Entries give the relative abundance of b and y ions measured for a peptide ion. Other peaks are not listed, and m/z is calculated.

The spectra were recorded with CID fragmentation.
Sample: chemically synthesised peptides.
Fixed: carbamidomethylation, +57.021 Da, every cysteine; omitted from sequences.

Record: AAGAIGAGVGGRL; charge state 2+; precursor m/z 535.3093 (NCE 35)
[998.57,1%] y(12)
[938.52,2%] b(12)
[927.54,5%] y(11)
[870.52,1%] y(10)
[799.48,29%] y(9)
[782.42,2%] b(11)
[725.39,8%] b(10)
[686.39,100%] y(8)
[668.37,23%] b(9)
[629.37,20%] y(7)
[569.30,5%] b(8)
[558.34,42%] y(6)
[512.28,24%] b(7)
[501.31,11%] y(5)
[499.79,6%] y(12)^2
[469.76,69%] b(12)^2
[464.27,8%] y(11)^2
[441.25,11%] b(6)
[435.76,2%] y(10)^2
[402.25,36%] y(4)
[400.24,4%] y(9)^2
[384.22,35%] b(5)
[345.22,11%] y(3)
[315.19,1%] y(7)^2
[288.20,2%] y(2)
[271.14,24%] b(4)
[200.10,5%] b(3)

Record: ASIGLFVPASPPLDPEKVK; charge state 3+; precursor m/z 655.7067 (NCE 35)
[1365.74,1%] b(14)
[1277.71,1%] y(12)
[1180.66,1%] y(11)
[1109.62,1%] y(10)
[1040.58,1%] b(11)
[1022.59,1%] y(9)
[947.54,1%] y(18)^2
[943.52,1%] b(10)
[925.54,1%] y(8)
[904.02,12%] y(17)^2
[860.47,1%] b(17)^2
[856.49,1%] b(9)
[847.48,69%] y(16)^2
[828.48,1%] y(7)
[818.97,21%] y(15)^2
[785.46,1%] b(8)
[762.43,100%] y(14)^2
[715.40,1%] y(6)
[688.89,31%] y(13)^2
[639.36,36%] y(12)^2
[600.37,2%] y(5)
[589.33,4%] b(6)
[555.31,3%] y(10)^2
[511.80,3%] y(9)^2
[503.32,1%] y(4)
[442.27,8%] b(5)
[374.28,1%] y(3)
[358.20,1%] y(6)^2
[329.18,2%] b(4)
[300.69,1%] y(5)^2
[272.16,1%] b(3)
[252.16,1%] y(4)^2
[246.18,1%] y(2)

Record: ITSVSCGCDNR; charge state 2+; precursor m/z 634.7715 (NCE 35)
[1155.45,3%] y(10)
[1094.42,4%] b(10)
[1054.40,46%] y(9)
[980.38,15%] b(9)
[967.37,15%] y(8)
[868.30,100%] y(7)
[865.35,5%] b(8)
[781.27,39%] y(6)
[705.32,1%] b(7)
[648.30,4%] b(6)
[621.24,53%] y(5)
[578.23,24%] y(10)^2
[564.22,7%] y(4)
[527.71,44%] y(9)^2
[488.27,6%] b(5)
[484.19,4%] y(8)^2
[434.66,11%] y(7)^2
[404.19,7%] y(3)
[401.24,5%] b(4)
[391.14,2%] y(6)^2
[311.12,1%] y(5)^2
[302.17,2%] b(3)
[289.16,16%] y(2)
[215.14,8%] b(2)

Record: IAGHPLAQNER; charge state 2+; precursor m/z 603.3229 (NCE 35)
[1092.55,1%] y(10)
[1031.53,3%] b(10)
[1021.52,3%] y(9)
[964.50,1%] y(8)
[902.48,1%] b(9)
[827.44,100%] y(7)
[788.44,1%] b(8)
[730.38,4%] y(6)
[660.38,4%] b(7)
[617.30,6%] y(5)
[589.35,4%] b(6)
[546.78,11%] y(10)^2
[546.26,11%] y(4)
[516.27,1%] b(10)^2
[511.26,15%] y(9)^2
[482.75,8%] y(8)^2
[476.26,2%] b(5)
[451.75,1%] b(9)^2
[418.20,2%] y(3)
[414.22,4%] y(7)^2
[394.72,1%] b(8)^2
[379.21,25%] b(4)
[309.15,1%] y(5)^2
[304.16,1%] y(2)
[295.18,1%] b(6)^2
[242.15,1%] b(3)
[185.13,1%] b(2)
[175.12,1%] y(1)

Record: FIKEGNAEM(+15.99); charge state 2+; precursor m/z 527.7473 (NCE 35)
[907.42,3%] y(8)
[889.44,28%] b(8)
[794.33,100%] y(7)
[760.40,9%] b(7)
[689.36,9%] b(6)
[666.24,23%] y(6)
[575.32,3%] b(5)
[537.20,3%] y(5)
[518.30,15%] b(4)
[480.18,3%] y(4)
[454.21,3%] y(8)^2
[445.22,3%] b(8)^2
[397.67,1%] y(7)^2
[389.25,6%] b(3)
[380.70,1%] b(7)^2
[366.13,7%] y(3)
[345.18,1%] b(6)^2
[295.10,6%] y(2)
[288.16,1%] b(5)^2
[261.16,21%] b(2)
[166.05,11%] y(1)

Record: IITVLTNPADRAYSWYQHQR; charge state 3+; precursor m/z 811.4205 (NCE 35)
[1993.02,1%] b(17)
[1864.96,1%] b(16)
[1701.90,1%] b(15)
[1677.79,1%] y(13)
[1515.82,2%] b(14)
[1509.70,1%] y(11)
[1428.78,4%] b(13)
[1394.67,1%] y(10)
[1265.72,4%] b(12)
[1238.57,1%] y(9)
[1194.68,1%] b(11)
[1167.53,2%] y(8)
[1053.02,41%] y(17)^2
[1038.58,2%] b(10)
[1004.47,58%] y(7)
[1003.48,100%] y(16)^2
[997.01,1%] b(17)^2
[923.56,1%] b(9)
[917.44,8%] y(6)
[896.42,37%] y(14)^2
[852.52,1%] b(8)
[851.45,1%] b(15)^2
[839.40,46%] y(13)^2
[790.87,5%] y(12)^2
[758.41,4%] b(14)^2
[755.47,4%] b(7)
[755.35,4%] y(11)^2
[731.36,14%] y(5)
[714.90,1%] b(13)^2
[697.84,29%] y(10)^2
[641.42,3%] b(6)
[633.36,3%] b(12)^2
[619.79,1%] y(9)^2
[597.85,8%] b(11)^2
[584.27,5%] y(8)^2
[568.30,10%] y(4)
[540.38,4%] b(5)
[502.74,6%] y(7)^2
[459.22,3%] y(6)^2
[440.24,8%] y(3)
[427.29,8%] b(4)
[366.18,2%] y(5)^2
[328.22,6%] b(3)
[303.18,4%] y(2)
[227.18,1%] b(2)

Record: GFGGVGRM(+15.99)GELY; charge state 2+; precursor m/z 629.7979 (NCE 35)
[1077.51,9%] b(11)
[1054.50,6%] y(10)
[997.48,3%] y(9)
[964.43,46%] b(10)
[940.46,5%] y(8)
[841.39,48%] y(7)
[835.39,3%] b(9)
[784.37,4%] y(6)
[778.37,8%] b(8)
[631.33,1%] b(7)
[601.29,8%] y(11)^2
[539.26,100%] b(11)^2
[527.75,27%] y(10)^2
[499.24,7%] y(9)^2
[482.72,11%] b(10)^2
[481.23,2%] y(4)
[475.23,2%] b(6)
[470.73,2%] y(8)^2
[424.21,1%] y(3)
[421.20,1%] y(7)^2
[418.21,14%] b(5)
[418.20,14%] b(9)^2
[389.69,1%] b(8)^2
[319.14,3%] b(4)
[316.17,3%] b(7)^2
[295.17,25%] y(2)
[262.12,1%] b(3)
[205.10,2%] b(2)
[182.08,3%] y(1)